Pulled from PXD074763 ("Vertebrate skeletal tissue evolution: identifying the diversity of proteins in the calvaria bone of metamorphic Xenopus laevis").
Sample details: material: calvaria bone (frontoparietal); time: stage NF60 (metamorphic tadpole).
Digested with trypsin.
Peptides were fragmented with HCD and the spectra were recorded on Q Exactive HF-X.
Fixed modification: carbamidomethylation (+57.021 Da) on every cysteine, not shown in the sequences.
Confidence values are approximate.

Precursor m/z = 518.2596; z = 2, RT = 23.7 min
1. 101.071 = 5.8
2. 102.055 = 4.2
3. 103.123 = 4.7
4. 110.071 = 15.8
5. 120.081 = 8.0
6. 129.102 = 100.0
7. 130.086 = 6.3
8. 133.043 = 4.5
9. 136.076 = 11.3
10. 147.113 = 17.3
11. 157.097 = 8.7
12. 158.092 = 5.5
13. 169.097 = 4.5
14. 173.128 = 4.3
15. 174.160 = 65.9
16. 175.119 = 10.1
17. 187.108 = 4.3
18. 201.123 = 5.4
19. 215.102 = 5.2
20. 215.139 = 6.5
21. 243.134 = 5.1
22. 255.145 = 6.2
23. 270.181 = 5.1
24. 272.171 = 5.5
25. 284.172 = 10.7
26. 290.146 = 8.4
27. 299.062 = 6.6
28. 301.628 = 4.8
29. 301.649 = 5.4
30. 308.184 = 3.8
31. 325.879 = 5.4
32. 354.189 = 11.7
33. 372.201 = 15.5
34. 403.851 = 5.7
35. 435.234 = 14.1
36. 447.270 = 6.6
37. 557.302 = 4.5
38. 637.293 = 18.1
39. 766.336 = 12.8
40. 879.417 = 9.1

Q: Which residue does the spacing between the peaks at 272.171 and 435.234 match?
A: A difference of 163.063 is observed; it matches tyrosine (Y), residue mass 163.063.

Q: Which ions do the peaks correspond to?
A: {"a2": 129.102, "y5": 637.293, "y3": 435.234, "y6": 766.336, "immonium Y": 136.076, "y1": 175.119, "y7": 879.417, "b2": 157.097, "internal-LE-CO": 215.139, "y2-NH3": 255.145, "y2": 272.171, "y1-NH3": 158.092, "internal-LE": 243.134, "b3": 270.181, "immonium E": 102.055}

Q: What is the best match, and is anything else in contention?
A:
1. GVLESDYPR (confidence 0.99)

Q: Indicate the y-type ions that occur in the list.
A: y1, y2, y3, y5, y6 and y7.

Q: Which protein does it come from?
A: Vitronectin (vtn.L, C5H606), residues 208 to 216; the same sequence is also encoded elsewhere (other genes: 1).